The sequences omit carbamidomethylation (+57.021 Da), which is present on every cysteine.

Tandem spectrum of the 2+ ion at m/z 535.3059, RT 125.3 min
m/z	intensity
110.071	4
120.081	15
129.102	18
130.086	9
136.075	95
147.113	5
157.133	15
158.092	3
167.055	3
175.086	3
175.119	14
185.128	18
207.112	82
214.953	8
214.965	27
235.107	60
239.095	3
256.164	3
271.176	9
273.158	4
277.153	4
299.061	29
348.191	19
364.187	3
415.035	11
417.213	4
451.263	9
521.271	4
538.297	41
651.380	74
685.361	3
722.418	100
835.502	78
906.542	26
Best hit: YALALSYLR
Match probability: 99%
Other contenders: none close
Modified residues: none | Calculated mass: 1068.5968 Da | Error: +0.4 ppm
Fragment assignments: 722.418: y6+; 136.075: immonium Y; 207.112: a2+; 835.502: y7+; 651.380: y5+; 235.107: b2+; 538.297: y4+; 906.542: y8+; 348.191: b3+; 185.128: int(AL); 157.133: int(AL-CO); 175.119: y1+; 271.176: y2-NH3+; 451.263: y3+; 521.271: y4-NH3+; 277.153: int(YL); 158.092: y1-NH3+; 364.187: int(LSY); 256.164: int(ALA)

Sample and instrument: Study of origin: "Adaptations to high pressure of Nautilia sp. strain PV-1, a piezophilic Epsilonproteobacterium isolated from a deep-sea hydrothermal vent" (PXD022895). Taxonomy: Nautilia sp. PV-1. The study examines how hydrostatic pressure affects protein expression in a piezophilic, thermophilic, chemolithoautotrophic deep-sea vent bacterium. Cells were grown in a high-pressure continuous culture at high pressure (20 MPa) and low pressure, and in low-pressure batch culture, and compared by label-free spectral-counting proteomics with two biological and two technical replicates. Sample conditions: strain: PV-1; material: cells; genome: NZ_CP026530. Digestion of the proteins employed trypsin. Acquired on Q Exactive HF.